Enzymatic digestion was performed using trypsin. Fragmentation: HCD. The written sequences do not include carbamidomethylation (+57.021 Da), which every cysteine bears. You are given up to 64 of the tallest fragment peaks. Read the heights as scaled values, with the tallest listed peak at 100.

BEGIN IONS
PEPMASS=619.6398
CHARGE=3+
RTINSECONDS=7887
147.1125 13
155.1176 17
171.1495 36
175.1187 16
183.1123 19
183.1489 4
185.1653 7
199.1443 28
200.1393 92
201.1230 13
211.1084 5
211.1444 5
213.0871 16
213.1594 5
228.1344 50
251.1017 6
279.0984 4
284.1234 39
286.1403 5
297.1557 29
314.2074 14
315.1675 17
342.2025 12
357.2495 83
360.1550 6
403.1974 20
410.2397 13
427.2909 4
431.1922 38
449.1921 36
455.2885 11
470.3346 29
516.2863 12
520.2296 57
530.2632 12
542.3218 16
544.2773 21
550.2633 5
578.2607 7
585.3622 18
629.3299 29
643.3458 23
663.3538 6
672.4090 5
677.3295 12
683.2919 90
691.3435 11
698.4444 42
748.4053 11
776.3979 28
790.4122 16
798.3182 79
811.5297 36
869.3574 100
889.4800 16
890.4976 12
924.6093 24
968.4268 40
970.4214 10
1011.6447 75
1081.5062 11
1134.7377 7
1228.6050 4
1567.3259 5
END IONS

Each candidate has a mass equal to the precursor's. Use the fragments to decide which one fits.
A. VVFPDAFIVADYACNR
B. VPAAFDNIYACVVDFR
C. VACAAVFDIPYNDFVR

A fits best.

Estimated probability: 99%
Fragment matches: 175.1187 [y1] | 449.1921 [y3] | 520.2296 [y4] | 683.2919 [y5] | 798.3182 [y6] | 869.3574 [y7] | 968.4268 [y8] | 1081.5062 [y9] | 199.1443 [b2] | 629.3299 [b6] | 776.3979 [b7] | 889.4800 [b8] | 171.1495 [a2] | 748.4053 [a7] | 284.1234 [PDA internal] | 286.1403 [VAD internal] | 360.1550 [FPD internal] | 431.1922 [FPDA internal] | 544.2773 [PDAFI internal] | 643.3458 [PDAFIV internal]
Apparently also in the isolation window: NLSLILDIPLK/2 at m/z 619.89, with 147.1125 [y1] | 228.1344 [b2] | 315.1675 [b3] | 357.2495 [y3] | 470.3346 [y4] | 585.3622 [y5] | 698.4444 [y6] | 811.5297 [y7] | 924.6093 [y8] | 1011.6447 [y9]